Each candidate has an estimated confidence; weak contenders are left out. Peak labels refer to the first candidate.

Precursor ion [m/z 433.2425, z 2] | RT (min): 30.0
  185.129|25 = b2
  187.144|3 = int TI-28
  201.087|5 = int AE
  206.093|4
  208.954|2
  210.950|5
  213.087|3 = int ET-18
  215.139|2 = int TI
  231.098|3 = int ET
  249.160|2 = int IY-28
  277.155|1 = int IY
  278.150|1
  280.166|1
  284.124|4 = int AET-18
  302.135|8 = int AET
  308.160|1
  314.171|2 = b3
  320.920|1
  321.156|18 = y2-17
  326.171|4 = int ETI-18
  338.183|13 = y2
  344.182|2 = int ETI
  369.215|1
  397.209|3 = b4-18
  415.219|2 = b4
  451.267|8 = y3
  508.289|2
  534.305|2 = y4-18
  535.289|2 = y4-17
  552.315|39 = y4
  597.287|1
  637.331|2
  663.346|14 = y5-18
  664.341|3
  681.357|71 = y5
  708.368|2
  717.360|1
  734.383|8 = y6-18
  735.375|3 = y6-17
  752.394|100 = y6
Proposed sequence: IAETIYR (confident, 99%)
Modified residues: none | Matched intensity: 92% | Backbone bonds with an ion: 5 of 6 | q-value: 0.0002 | Protein match: Transcription termination/antitermination protein NusA (nusA, Q8KFT2) | Location: 476-482 | Precursor neutral mass: 864.470 Da | Order not fixed by the main ion series: Y6-R7

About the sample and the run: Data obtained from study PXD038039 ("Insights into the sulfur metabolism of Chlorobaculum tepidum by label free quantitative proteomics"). Material from Chlorobaculum tepidum TLS was analysed. Recorded for this sample: material: extracellular sulfur globules; time: 20 hours post incubation. Proteins were digested with trypsin. Fragment ions were generated by HCD.